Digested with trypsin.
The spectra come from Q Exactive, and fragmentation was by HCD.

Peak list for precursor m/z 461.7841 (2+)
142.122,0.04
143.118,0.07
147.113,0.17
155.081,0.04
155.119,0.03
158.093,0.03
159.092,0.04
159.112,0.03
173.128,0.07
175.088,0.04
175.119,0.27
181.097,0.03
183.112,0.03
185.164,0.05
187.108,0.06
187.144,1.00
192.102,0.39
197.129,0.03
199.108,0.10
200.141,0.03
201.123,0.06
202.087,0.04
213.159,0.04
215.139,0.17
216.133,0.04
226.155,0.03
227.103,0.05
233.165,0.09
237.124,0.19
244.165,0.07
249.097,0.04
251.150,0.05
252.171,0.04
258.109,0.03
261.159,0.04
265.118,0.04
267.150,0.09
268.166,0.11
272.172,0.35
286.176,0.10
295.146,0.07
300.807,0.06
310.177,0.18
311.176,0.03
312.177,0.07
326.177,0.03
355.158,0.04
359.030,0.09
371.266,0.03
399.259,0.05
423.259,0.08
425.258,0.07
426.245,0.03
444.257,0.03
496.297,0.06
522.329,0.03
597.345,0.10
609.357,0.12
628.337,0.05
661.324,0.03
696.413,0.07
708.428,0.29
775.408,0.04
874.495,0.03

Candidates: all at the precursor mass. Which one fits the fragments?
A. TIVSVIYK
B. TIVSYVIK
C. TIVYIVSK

Option A: TIVSVIYK. Matched ions (b and y): 7 for A, 5 for B and 4 for C.

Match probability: 99%
Ions assigned: 147.11 (y1+) | 187.14 (a2+) | 197.13 (b2-H2O+) | 215.14 (b2+) | 268.17 (int VSV-H2O) | 286.18 (int VSV) | 310.18 (y2+) | 399.26 (int IVSV) | 423.26 (y3+) | 522.33 (y4+) | 609.36 (y5+) | 708.43 (y6+)